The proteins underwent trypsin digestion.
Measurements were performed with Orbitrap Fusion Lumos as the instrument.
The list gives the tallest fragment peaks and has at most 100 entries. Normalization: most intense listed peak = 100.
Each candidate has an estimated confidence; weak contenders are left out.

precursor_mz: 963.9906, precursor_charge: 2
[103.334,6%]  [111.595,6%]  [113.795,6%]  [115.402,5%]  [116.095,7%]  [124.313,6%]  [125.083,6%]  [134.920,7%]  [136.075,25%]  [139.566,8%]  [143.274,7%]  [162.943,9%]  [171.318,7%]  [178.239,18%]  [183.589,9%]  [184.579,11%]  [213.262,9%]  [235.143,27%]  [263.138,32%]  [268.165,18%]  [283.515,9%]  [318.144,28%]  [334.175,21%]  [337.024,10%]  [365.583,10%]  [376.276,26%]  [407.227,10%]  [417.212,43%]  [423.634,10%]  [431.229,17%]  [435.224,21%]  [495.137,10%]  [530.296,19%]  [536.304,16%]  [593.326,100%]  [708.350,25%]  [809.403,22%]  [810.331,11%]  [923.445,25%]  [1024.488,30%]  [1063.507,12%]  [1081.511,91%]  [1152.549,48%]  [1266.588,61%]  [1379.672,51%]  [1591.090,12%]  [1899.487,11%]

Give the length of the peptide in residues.
16 amino acid residues.

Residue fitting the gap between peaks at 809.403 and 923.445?
The residue matching the gap of 114.042 is asparagine (N), residue mass 114.043.

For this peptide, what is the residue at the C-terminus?
Lysine (K)

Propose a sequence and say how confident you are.
- VYATILNAGTNTDGC(cam)K(tmt) - confident

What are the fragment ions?
imm(Y) = 136.08, a2+ = 235.14, b2+ = 263.14, b3+ = 334.18, y1+ = 376.28, a4+ = 407.23, b4-H2O+ = 417.21, b4+ = 435.22, b5-H2O+ = 530.30, y2+ = 536.30, y3+ = 593.33, y4+ = 708.35, y5+ = 809.40, y6+ = 923.45, y7+ = 1024.49, y8-H2O+ = 1063.51, y8+ = 1081.51, y9+ = 1152.55, y10+ = 1266.59, y11+ = 1379.67